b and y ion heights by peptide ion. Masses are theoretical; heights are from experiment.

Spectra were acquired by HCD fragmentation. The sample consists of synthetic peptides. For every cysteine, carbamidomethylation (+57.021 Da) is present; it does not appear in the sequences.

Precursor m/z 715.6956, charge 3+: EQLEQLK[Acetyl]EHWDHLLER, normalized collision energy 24
175.119 -> I=3.00 = y(1)
258.108 -> I=21.00 = b(2)
334.198 -> I=2.00 = y(5)^2
371.193 -> I=6.00 = b(3)
417.246 -> I=3.00 = y(3)
484.751 -> I=3.00 = y(7)^2
500.235 -> I=2.00 = b(4)
530.330 -> I=2.00 = y(4)
553.281 -> I=7.00 = y(8)^2
617.802 -> I=10.00 = y(9)^2
667.389 -> I=6.00 = y(5)
702.855 -> I=39.99 = y(10)^2
759.397 -> I=50.00 = y(11)^2
782.416 -> I=3.00 = y(6)
823.426 -> I=48.00 = y(12)^2
887.947 -> I=77.98 = y(13)^2
944.489 -> I=100.00 = y(14)^2
968.495 -> I=4.00 = y(7)
1105.554 -> I=3.00 = y(8)
1234.596 -> I=1.00 = y(9)

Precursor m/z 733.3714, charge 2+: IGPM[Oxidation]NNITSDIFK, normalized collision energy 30
147.113 -> I=13.00 = y(1)
171.113 -> I=2.00 = b(2)
268.166 -> I=2.00 = b(3)
294.181 -> I=26.00 = y(2)
407.265 -> I=10.00 = y(3)
415.201 -> I=6.00 = b(4)
522.292 -> I=5.00 = y(4)
529.244 -> I=2.00 = b(5)
599.792 -> I=3.00 = y(10)^2
609.324 -> I=11.00 = y(5)
643.287 -> I=4.00 = b(6)
648.319 -> I=100.00 = y(11)^2
676.829 -> I=33.01 = y(12)^2
710.372 -> I=33.01 = y(6)
756.371 -> I=3.00 = b(7)
823.456 -> I=15.00 = y(7)
937.499 -> I=12.00 = y(8)
1051.542 -> I=23.00 = y(9)
1059.478 -> I=7.00 = b(10)
1172.562 -> I=2.00 = b(11)
1198.577 -> I=6.00 = y(10)
1295.630 -> I=2.00 = y(11)
1352.651 -> I=2.00 = y(12)

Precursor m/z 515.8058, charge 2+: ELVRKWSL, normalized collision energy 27
219.134 -> I=79.98 = y(2)
243.134 -> I=39.99 = b(2)
394.742 -> I=20.00 = y(6)^2
406.742 -> I=60.01 = b(6)^2
450.259 -> I=100.00 = b(7)^2
451.285 -> I=60.01 = y(7)^2
498.303 -> I=60.01 = b(4)
626.398 -> I=60.01 = b(5)
689.409 -> I=20.00 = y(5)
788.478 -> I=60.01 = y(6)
812.478 -> I=60.01 = b(6)

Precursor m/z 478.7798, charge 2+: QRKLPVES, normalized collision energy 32
106.050 -> I=18.99 = y(1)
235.092 -> I=18.99 = y(2)
263.677 -> I=9.00 = b(4)^2
285.167 -> I=11.00 = b(2)
312.203 -> I=37.99 = b(5)^2
334.161 -> I=4.00 = y(3)
361.737 -> I=49.00 = b(6)^2
413.262 -> I=24.00 = b(3)
426.259 -> I=58.01 = b(7)^2
431.214 -> I=25.00 = y(4)
526.346 -> I=100.00 = b(4)
623.399 -> I=5.00 = b(5)
722.467 -> I=66.02 = b(6)
851.510 -> I=10.00 = b(7)

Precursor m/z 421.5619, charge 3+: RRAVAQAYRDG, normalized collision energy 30
157.108 -> I=8.00 = b(2)^2
191.066 -> I=14.00 = y(2)
192.627 -> I=11.00 = b(3)^2
242.161 -> I=4.00 = b(4)^2
277.680 -> I=16.00 = b(5)^2
341.709 -> I=34.01 = b(6)^2
347.167 -> I=15.00 = y(3)
377.228 -> I=54.00 = b(7)^2
458.759 -> I=29.00 = b(8)^2
510.231 -> I=49.00 = y(4)
554.352 -> I=8.00 = b(5)
581.268 -> I=100.00 = y(5)
709.326 -> I=29.00 = y(6)
780.363 -> I=18.99 = y(7)
879.432 -> I=8.00 = y(8)
950.469 -> I=7.00 = y(9)

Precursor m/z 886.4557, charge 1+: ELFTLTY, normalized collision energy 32
182.081 -> I=9.00 = y(1)
243.134 -> I=100.00 = b(2)
283.129 -> I=49.00 = y(2)
390.202 -> I=35.01 = b(3)
396.213 -> I=5.00 = y(3)
491.250 -> I=43.99 = b(4)
604.334 -> I=6.00 = b(5)
705.382 -> I=4.00 = b(6)

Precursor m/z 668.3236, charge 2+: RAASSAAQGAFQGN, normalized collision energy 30
133.061 -> I=18.01 = y(1)
190.082 -> I=15.00 = y(2)
228.146 -> I=3.00 = b(2)
299.183 -> I=4.00 = b(3)
308.164 -> I=4.00 = b(7)^2
318.141 -> I=23.00 = y(3)
372.193 -> I=9.00 = b(8)^2
386.215 -> I=5.00 = b(4)
400.704 -> I=56.98 = b(9)^2
436.223 -> I=35.01 = b(10)^2
465.209 -> I=18.01 = y(4)
473.247 -> I=6.00 = b(5)
509.757 -> I=7.00 = b(11)^2
536.246 -> I=2.00 = y(5)
544.284 -> I=16.00 = b(6)
593.268 -> I=9.00 = y(6)
602.297 -> I=27.00 = b(13)^2
615.321 -> I=33.01 = b(7)
721.326 -> I=4.00 = y(7)
743.379 -> I=43.99 = b(8)
800.401 -> I=26.00 = b(9)
871.438 -> I=100.00 = b(10)
1018.506 -> I=54.98 = b(11)
1146.565 -> I=22.00 = b(12)
1203.587 -> I=4.00 = b(13)

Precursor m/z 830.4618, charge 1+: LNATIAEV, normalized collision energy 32
228.134 -> I=97.41 = b(2)
247.129 -> I=12.82 = y(2)
299.171 -> I=100.00 = b(3)
318.166 -> I=12.82 = y(3)
400.219 -> I=92.29 = b(4)
431.250 -> I=10.25 = y(4)
513.303 -> I=20.51 = b(5)
584.340 -> I=15.38 = b(6)

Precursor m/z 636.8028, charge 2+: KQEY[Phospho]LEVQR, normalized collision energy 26
175.119 -> I=23.00 = y(1)
257.161 -> I=17.00 = b(2)
303.178 -> I=32.01 = y(2)
386.203 -> I=14.00 = b(3)
402.246 -> I=37.01 = y(3)
531.289 -> I=26.00 = y(4)
572.755 -> I=79.98 = y(8)^2
629.233 -> I=9.00 = b(4)
644.373 -> I=24.00 = y(5)
742.317 -> I=9.00 = b(5)
871.360 -> I=22.00 = b(6)
887.402 -> I=36.01 = y(6)
970.428 -> I=17.00 = b(7)
1016.445 -> I=100.00 = y(7)
1098.487 -> I=14.00 = b(8)
1144.503 -> I=20.00 = y(8)

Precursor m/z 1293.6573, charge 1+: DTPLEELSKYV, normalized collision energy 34
217.082 -> I=4.00 = b(2)
281.150 -> I=14.00 = y(2)
314.135 -> I=13.00 = b(3)
409.245 -> I=33.01 = y(3)
427.219 -> I=28.00 = b(4)
496.277 -> I=32.01 = y(4)
556.261 -> I=58.98 = b(5)
609.361 -> I=23.00 = y(5)
685.304 -> I=100.00 = b(6)
738.403 -> I=17.00 = y(6)
798.388 -> I=49.00 = b(7)
885.420 -> I=30.00 = b(8)
1013.515 -> I=7.00 = b(9)
1077.583 -> I=23.00 = y(9)
1176.578 -> I=47.00 = b(10)
1178.630 -> I=7.00 = y(10)

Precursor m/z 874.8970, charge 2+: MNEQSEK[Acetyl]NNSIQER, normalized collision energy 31
175.119 -> I=23.00 = y(1)
246.091 -> I=39.99 = b(2)
304.162 -> I=26.00 = y(2)
375.133 -> I=37.01 = b(3)
432.220 -> I=56.98 = y(3)
503.192 -> I=9.00 = b(4)
515.767 -> I=1.00 = y(8)^2
545.304 -> I=22.00 = y(4)
590.224 -> I=5.00 = b(5)
632.336 -> I=32.01 = y(5)
719.266 -> I=3.00 = b(6)
746.379 -> I=37.99 = y(6)
860.422 -> I=74.02 = y(7)
889.372 -> I=1.00 = b(7)
1030.528 -> I=64.99 = y(8)
1159.570 -> I=45.00 = y(9)
1246.602 -> I=100.00 = y(10)
1374.661 -> I=21.00 = y(11)
1503.703 -> I=12.00 = y(12)
1617.746 -> I=1.00 = y(13)

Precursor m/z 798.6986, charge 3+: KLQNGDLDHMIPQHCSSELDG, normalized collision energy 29
191.066 -> I=18.37 = y(2)
242.186 -> I=4.08 = b(2)
304.150 -> I=8.16 = y(3)
511.257 -> I=100.00 = b(9)^2
576.777 -> I=55.08 = b(10)^2
633.319 -> I=32.64 = b(11)^2
656.336 -> I=10.21 = b(6)
745.875 -> I=8.16 = b(13)^2
814.404 -> I=10.21 = b(14)^2
884.447 -> I=38.77 = b(8)
894.419 -> I=4.08 = b(15)^2
904.346 -> I=8.16 = y(8)
981.451 -> I=4.08 = b(17)^2
1021.506 -> I=10.21 = b(9)
1045.973 -> I=18.37 = b(18)^2
1129.458 -> I=28.56 = y(10)
1133.497 -> I=4.08 = y(20)^2
1152.547 -> I=6.12 = b(10)
1242.542 -> I=4.08 = y(11)
1265.631 -> I=8.16 = b(11)

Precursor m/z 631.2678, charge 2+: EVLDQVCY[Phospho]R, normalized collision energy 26
175.119 -> I=9.00 = y(1)
229.118 -> I=74.02 = b(2)
342.202 -> I=8.00 = b(3)
403.157 -> I=14.00 = y(5)^2
418.149 -> I=17.00 = y(2)
457.229 -> I=5.00 = b(4)
460.670 -> I=14.00 = y(6)^2
517.212 -> I=64.99 = y(7)^2
566.746 -> I=20.00 = y(8)^2
578.179 -> I=100.00 = y(3)
585.288 -> I=8.00 = b(5)
677.248 -> I=81.01 = y(4)
684.356 -> I=5.00 = b(6)
805.306 -> I=22.00 = y(5)
920.333 -> I=99.02 = y(6)
1033.417 -> I=71.00 = y(7)
1132.486 -> I=2.00 = y(8)

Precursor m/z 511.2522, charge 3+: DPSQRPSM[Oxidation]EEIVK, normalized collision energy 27
147.113 -> I=9.00 = y(1)
213.087 -> I=17.00 = b(2)
246.181 -> I=4.00 = y(2)
292.643 -> I=3.00 = b(5)^2
300.119 -> I=5.00 = b(3)
359.265 -> I=2.00 = y(3)
428.178 -> I=1.00 = b(4)
474.739 -> I=5.00 = y(8)^2
488.308 -> I=2.00 = y(4)
552.790 -> I=16.00 = y(9)^2
584.279 -> I=1.00 = b(5)
587.246 -> I=5.00 = b(10)^2
616.819 -> I=25.00 = y(10)^2
643.788 -> I=2.00 = b(11)^2
660.335 -> I=100.00 = y(11)^2
708.861 -> I=7.00 = y(12)^2
764.386 -> I=1.00 = y(6)
851.418 -> I=2.00 = y(7)
948.471 -> I=2.00 = y(8)